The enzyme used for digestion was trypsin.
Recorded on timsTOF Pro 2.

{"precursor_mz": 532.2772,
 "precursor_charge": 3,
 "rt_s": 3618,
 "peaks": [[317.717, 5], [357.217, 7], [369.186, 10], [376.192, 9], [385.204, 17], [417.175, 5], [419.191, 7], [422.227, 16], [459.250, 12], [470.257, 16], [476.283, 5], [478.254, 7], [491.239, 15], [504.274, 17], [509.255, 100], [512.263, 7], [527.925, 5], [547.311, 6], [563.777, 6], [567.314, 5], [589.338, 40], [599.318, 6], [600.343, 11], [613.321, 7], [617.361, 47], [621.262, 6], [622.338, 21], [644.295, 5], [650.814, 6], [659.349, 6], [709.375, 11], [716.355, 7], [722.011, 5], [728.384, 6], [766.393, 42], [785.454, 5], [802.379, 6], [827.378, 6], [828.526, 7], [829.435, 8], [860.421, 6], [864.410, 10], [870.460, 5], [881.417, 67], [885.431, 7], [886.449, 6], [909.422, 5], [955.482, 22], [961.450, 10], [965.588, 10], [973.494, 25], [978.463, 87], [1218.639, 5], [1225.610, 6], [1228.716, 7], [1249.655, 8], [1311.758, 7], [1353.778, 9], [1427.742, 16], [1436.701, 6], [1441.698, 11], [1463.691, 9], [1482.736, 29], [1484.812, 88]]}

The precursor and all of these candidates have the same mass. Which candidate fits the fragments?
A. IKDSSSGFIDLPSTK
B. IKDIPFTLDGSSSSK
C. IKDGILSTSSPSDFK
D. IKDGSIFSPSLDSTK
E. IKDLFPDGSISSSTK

Candidate E: IKDLFPDGSISSSTK.

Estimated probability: 98%
Ions assigned:
ion	m/z
b3	357.217
int. FPDG	417.175
y4	422.227
b9-H2O(2+)	478.254
y5-H2O	491.239
y5	509.255
b5-NH3	600.343
b5	617.361
y6	622.338
y7	709.375
b14-NH3(2+)	716.355
y8	766.393
b7	829.435
y9-NH3	864.410
y9	881.417
b9-H2O	955.482
y10-NH3	961.450
b9	973.494
y10	978.463